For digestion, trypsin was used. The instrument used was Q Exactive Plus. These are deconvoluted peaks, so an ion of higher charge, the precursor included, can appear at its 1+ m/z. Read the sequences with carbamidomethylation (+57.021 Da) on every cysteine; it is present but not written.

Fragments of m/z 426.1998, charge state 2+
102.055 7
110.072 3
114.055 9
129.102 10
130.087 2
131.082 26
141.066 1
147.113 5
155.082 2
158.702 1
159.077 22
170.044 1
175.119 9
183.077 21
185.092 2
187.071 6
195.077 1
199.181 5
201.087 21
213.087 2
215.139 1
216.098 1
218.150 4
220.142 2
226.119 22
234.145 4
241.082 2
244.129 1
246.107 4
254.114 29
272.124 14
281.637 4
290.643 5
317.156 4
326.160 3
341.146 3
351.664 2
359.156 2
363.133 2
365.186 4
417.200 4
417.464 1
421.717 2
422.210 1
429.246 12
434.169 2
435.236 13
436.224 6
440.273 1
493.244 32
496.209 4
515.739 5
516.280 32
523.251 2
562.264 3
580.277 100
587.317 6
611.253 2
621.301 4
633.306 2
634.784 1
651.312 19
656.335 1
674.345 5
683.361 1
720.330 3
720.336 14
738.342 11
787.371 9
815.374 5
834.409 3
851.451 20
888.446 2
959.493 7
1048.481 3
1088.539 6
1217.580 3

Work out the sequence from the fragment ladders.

From precursor m/z 426.1998 and charge 2+, the neutral mass comes to 850.385 Da.

y series, C-terminal residue first, counted from water plus a proton (19.018):
y1 147.113: +128.095 = K
y2 218.150: +71.037 = A
y3 365.186: +147.036 = M(+15.99)
y4 436.224: +71.038 = A
y5 493.244: +57.020 = G
y6 580.277: +87.033 = S
y7 651.312: +71.035 = A
y8 738.342: +87.030 = S
MH+ - last y ion: 113.05 = A with the terminal +42.01

b series from the N-terminal end, starting value H+ (1.007):
b1 114.055: +113.048 = A with the terminal +42.01
b2 201.087: +87.032 = S
b3 272.124: +71.037 = A
b4 359.156: +87.032 = S

The peptide matched here is [Acetyl]-ASASGAM[Oxidation]AK; its mass is calculated as 850.385 Da.

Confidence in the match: confident
Interpreted peaks:
147.113,y1
218.150,y2
365.186,y3
436.224,y4
493.244,y5
580.277,y6
290.643,y6^2+
651.312,y7
326.160,y7^2+
738.342,y8
114.055,b1
201.087,b2
272.124,b3
359.156,b4
129.102,y1-H2O
130.087,y1-NH3
429.246,y5-CH4SO
516.280,y6-CH4SO
562.264,y6-H2O
281.637,y6-H2O^2+
587.317,y7-CH4SO
633.306,y7-H2O
317.156,y7-H2O^2+
674.345,y8-CH4SO
720.336,y8-H2O
183.077,b2-H2O
254.114,b3-H2O
341.146,b4-H2O
244.129,a3
131.082,internal SA-CO
141.066,internal SA-H2O
159.077,internal SA
216.098,internal ASG
246.107,internal SAS
363.133,internal SGAM[Oxidation]